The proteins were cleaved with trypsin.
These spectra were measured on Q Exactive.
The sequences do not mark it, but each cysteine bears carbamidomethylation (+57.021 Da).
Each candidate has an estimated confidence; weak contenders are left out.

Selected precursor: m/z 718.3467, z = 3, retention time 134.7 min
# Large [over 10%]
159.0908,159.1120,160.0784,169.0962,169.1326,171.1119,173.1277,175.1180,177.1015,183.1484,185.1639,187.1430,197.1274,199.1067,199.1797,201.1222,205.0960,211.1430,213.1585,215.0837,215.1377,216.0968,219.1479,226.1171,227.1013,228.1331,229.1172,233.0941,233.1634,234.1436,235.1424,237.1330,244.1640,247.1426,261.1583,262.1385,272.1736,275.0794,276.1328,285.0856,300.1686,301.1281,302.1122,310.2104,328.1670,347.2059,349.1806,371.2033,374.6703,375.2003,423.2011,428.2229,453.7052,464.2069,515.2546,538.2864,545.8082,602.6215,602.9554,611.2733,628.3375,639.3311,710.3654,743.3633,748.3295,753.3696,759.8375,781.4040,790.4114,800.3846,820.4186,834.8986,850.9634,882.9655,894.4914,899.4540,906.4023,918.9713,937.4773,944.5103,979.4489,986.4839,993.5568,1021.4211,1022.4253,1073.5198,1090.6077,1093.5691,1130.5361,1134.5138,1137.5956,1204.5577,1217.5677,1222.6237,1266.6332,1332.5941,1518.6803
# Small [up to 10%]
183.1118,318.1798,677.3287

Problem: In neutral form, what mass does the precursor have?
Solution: From (m/z − 1.00728) × 3 we get 2152.018 Da.

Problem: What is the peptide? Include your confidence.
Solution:
1. FGAVFLWDSGSSVGDLSGHSK (confidence 0.99)

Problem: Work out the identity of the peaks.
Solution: y2 = 234.1436; y3 = 371.2033; y4 = 428.2229; y5 = 515.2546; y6 = 628.3375; y7 = 743.3633; y8 = 800.3846; y9 = 899.4540; y10 = 986.4839; y11 = 1073.5198; y12 = 1130.5361; y13 = 1217.5677; y14 = 1332.5941; y15 = 1518.6803; y15 2+ = 759.8375; b2 = 205.0960; b3 = 276.1328; b4 = 375.2003; a2 = 177.1015; a4 = 347.2059; int. GAV = 228.1331; int. AVF = 318.1798; Imm-W = 159.0908